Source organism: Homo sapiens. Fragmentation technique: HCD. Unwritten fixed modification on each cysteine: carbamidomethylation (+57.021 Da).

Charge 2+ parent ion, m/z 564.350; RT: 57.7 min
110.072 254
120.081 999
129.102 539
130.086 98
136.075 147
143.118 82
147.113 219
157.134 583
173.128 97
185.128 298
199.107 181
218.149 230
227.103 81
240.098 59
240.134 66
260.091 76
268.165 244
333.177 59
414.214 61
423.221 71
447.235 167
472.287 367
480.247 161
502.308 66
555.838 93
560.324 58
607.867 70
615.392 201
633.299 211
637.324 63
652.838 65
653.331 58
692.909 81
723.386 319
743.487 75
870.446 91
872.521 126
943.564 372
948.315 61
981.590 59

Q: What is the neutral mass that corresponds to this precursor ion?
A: Take the m/z, subtract 1.00728, multiply what remains by 2, and you get 1126.685 Da.

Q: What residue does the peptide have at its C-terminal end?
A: K = lysine.

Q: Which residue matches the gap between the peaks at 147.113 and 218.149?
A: The spacing of 71.036 matches alanine (A), whose residue mass is 71.037.

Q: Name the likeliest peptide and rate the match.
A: AIAEKLRQAK (0.99)

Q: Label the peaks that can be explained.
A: 129.102: y1-H2O, 130.086: y1-NH3, 147.113: y1, 157.134: a2, 185.128: b2, 218.149: y2, 472.287: y8++, 502.308: y4, 555.838: p-NH3++, 615.392: y5, 743.487: y6, 943.564: y8, 981.590: b9

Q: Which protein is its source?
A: Interleukin-17 receptor D (IL17RD, Q8NFM7), residues 456 to 465.

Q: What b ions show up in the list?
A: b2 and b9.